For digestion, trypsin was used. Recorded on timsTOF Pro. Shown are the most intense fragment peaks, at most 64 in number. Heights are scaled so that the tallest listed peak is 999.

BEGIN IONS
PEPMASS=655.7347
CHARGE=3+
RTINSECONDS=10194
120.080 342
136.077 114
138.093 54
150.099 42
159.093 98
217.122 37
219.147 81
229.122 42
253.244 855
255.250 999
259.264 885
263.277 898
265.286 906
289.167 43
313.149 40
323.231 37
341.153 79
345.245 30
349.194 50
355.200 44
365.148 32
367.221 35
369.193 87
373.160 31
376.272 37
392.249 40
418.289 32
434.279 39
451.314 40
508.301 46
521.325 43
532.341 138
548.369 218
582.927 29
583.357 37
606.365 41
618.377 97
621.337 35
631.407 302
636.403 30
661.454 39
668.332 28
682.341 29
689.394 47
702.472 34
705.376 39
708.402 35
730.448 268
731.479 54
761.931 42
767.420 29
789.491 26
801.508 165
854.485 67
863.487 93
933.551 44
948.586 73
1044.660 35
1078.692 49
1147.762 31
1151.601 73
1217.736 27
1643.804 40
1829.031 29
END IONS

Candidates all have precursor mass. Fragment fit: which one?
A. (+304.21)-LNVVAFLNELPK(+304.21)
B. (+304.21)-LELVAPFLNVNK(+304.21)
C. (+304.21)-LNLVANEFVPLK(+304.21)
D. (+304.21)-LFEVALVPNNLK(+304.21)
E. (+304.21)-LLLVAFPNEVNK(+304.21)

Chosen: A ((+304.21)-LNVVAFLNELPK(+304.21)).

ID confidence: 99%
Ions assigned: 120.080 is imm. F; 451.314 is y1; 532.341 is b2; 548.369 is y2; 618.377 is y8++; 631.407 is b3; 661.454 is y3; 801.508 is b5; 948.586 is b6; 1044.660 is b7-NH3; 1217.736 is y8-H2O